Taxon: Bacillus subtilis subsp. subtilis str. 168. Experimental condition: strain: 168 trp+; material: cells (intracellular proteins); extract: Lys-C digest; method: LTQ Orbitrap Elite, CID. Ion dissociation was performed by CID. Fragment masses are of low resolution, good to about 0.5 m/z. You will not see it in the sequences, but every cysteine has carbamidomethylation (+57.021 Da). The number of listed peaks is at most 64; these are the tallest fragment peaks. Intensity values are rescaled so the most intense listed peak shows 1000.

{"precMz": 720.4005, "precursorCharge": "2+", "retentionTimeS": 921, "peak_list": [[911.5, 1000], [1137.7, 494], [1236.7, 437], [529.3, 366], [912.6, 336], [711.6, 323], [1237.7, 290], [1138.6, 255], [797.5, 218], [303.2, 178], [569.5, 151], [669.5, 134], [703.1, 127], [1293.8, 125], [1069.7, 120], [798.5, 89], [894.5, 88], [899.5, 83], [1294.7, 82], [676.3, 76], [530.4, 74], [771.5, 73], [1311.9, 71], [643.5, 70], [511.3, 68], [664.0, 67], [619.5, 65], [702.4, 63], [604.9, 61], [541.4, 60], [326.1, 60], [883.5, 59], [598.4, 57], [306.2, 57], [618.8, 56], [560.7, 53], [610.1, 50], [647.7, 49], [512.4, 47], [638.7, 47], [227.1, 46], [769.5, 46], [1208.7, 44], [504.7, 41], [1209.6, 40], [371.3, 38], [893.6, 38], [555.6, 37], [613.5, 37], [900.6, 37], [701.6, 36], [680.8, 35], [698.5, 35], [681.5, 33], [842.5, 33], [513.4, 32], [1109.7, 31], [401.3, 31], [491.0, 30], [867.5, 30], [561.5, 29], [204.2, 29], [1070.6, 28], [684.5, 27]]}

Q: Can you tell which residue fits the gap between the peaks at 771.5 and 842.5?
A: The observed gap, 71.0, agrees with the residue mass of alanine (A), 71.0.

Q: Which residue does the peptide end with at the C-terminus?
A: That is lysine (K).

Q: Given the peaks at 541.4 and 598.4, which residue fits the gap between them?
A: They sit 57.0 apart, and that matches glycine (G) (residue mass 57.0).

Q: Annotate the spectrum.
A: 204.2: y2, 303.2: y3, 529.3: y5, 643.5: y6, 771.5: y8, 842.5: y9, 899.5: y10, 1069.7: y12, 613.5: y13^2+, 664.0: y14^2+, 371.3: b3, 541.4: b5, 598.4: b6, 669.5: b7, 797.5: b9, 911.5: b10, 1137.7: b12, 569.5: b12^2+, 1236.7: b13, 1293.8: b14, 511.3: y5-H2O, 893.6: b10-H2O, 894.5: b10-NH3, 698.5: a8, 769.5: a9, 883.5: a10, 1109.7: a12, 711.6: precursor-H2O^2+, 530.4: y5 isotope, 798.5: b9 isotope, 900.6: y10 isotope, 912.6: b10 isotope, 1070.6: y12 isotope, 1138.6: b12 isotope, 1237.7: b13 isotope, 1294.7: b14 isotope

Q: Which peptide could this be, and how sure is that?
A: LTRGLGAGANPEVGK [near certain]

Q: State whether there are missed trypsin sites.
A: After R3; 1 in total.